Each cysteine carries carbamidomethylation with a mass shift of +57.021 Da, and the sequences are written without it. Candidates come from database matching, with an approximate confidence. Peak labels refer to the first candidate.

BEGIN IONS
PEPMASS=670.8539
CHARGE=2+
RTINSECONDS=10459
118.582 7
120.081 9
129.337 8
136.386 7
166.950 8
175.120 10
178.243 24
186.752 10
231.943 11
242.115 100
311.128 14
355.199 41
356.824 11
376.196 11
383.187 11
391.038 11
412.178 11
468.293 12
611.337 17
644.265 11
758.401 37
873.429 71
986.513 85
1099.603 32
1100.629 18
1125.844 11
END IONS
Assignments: 120.081 (imm F), 175.120 (y1+), 242.115 (b2+), 355.199 (b3+), 376.196 (y3-NH3+), 611.337 (y5+), 758.401 (y6+), 873.429 (y7+), 986.513 (y8+), 1099.603 (y9+)
Best candidate: (ac)-AQIIDFFAAFR
P(correct): 99%
Formula: C65H93N15O16 | Calculated monoisotopic mass: 1339.6925 Da | Matched intensity: 69% | Backbone bonds with an ion: 6 of 10 | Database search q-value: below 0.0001 | Measured neutral mass: 1339.693 Da | Order not fixed by the main ion series: A1-Q2, F7-F10

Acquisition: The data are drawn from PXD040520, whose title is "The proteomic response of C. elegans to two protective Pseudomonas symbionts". The sample analysed here came from Caenorhabditis elegans. Experimental condition: material: whole body; genotype: wild type; treatment: Pseudomonas lurida MYb11; time: 12 h post L4 (young adult); medium: peptone-free medium plates. Protease: trypsin. How were the spectra acquired? On Orbitrap Fusion Lumos, using HCD.